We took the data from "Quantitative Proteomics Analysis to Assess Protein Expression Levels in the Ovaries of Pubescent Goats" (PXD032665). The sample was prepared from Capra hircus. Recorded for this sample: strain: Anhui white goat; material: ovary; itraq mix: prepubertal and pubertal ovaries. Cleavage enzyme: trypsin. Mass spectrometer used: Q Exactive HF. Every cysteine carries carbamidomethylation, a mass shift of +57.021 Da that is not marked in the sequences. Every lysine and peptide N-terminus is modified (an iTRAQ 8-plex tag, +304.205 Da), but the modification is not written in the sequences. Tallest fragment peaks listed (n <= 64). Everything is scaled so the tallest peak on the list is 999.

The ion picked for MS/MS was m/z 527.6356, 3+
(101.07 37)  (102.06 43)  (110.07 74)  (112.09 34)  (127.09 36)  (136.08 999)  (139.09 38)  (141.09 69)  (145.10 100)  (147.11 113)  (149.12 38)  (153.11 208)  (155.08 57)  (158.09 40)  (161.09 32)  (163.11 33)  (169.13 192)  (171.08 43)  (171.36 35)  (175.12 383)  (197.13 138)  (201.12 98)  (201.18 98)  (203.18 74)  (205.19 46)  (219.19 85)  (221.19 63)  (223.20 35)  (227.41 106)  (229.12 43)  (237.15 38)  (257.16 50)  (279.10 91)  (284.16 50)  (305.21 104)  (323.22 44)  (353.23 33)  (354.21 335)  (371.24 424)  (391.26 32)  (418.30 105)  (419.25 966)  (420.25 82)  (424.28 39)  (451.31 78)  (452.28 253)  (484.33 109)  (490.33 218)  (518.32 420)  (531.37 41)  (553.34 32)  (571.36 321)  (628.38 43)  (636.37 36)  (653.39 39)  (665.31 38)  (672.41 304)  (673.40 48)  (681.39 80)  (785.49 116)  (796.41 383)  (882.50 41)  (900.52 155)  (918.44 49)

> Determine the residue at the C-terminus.
Arginine, R.

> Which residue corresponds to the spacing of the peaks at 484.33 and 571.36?
Here the gap is 87.03, a match for serine (S) with its residue mass of 87.03.

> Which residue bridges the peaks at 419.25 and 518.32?
A difference of 99.07 is observed; it matches valine (V), residue mass 99.07.

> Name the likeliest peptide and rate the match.
NVYDLTSIPVR
Assignment confidence: 0.99

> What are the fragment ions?
112.09: immonium R-NH3
136.08: immonium Y
158.09: y1-NH3+
169.13: PV-CO internal
175.12: y1+
197.13: PV internal
201.12: SI internal
229.12: DL internal
257.16: y2-NH3+
279.10: YD internal
353.23: y3-H2O+
354.21: y3-NH3+
371.24: y3+
391.26: a1+
419.25: b1+
484.33: y4+
490.33: a2+
518.32: b2+
553.34: y5-H2O+
571.36: y5+
653.39: a3+
672.41: y6+
681.39: b3+
785.49: y7+
796.41: b4+
882.50: y8-H2O+
900.52: y8+

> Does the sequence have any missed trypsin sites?
The peptide contains none.

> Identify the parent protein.
FAS-associated factor 1 (FAF1, A0A452FTM4), residues 223 to 233; number of other genes with the same peptide: 3.

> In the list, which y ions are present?
y1, y3, y4, y5, y6, y7 and y8.